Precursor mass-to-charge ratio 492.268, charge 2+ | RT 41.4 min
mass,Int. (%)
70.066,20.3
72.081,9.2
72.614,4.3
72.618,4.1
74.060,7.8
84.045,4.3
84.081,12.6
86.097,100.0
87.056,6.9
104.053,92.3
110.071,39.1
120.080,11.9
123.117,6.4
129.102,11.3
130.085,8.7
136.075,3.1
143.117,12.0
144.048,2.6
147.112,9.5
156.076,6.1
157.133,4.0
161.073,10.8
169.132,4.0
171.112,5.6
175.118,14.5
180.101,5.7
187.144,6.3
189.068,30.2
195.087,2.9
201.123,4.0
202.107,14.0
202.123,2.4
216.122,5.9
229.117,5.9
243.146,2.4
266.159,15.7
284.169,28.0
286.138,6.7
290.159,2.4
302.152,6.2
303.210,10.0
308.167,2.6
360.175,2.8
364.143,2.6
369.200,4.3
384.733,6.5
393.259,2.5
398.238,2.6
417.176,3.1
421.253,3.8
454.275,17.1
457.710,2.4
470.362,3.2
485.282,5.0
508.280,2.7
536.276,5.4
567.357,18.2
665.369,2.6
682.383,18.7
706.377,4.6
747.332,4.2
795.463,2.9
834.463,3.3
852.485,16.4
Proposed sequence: MGLDIGLHK - 0.99
Backbone bonds with an ion: 7 of 8; Source protein: Putative NiFe hydrogenase large subunit (NITMOv2_1640, A0A088NAA0); Order taken from the database: G6-L7
Fragment matches:
imm. K-NH3: 84.081
imm. L/I: 86.097
imm. M: 104.053
imm. H: 110.071
y(1)-H2O: 129.102
y(1)-NH3: 130.085
int GL-CO: 143.117
y(1): 147.112
a(2): 161.073
int GL: 171.112
b(2): 189.068
int LD-CO: 201.123
int LD: 229.117
y(2)-H2O: 266.159
y(2): 284.169
int GLD: 286.138
b(3): 302.152
int GLH: 308.167
y(7)^2: 398.238
b(4): 417.176
int IGLH: 421.253
y(4): 454.275
y(5): 567.357
y(6): 682.383
y(7): 795.463
y(8): 852.485

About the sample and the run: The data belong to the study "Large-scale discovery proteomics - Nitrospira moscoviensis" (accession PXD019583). Biological source: Nitrospira moscoviensis. Sample details: run type: fraction series; strain: M-1; genome: NZ_CP011801.1; material: cells; medium: NOB mineral salts medium with nitrite; setting: membrane bioreactor, steady state; extract: soluble protein fraction, high pH reversed-phase fractionated; fraction: high pH fraction 5. The protease here was trypsin. Recorded on Q Exactive.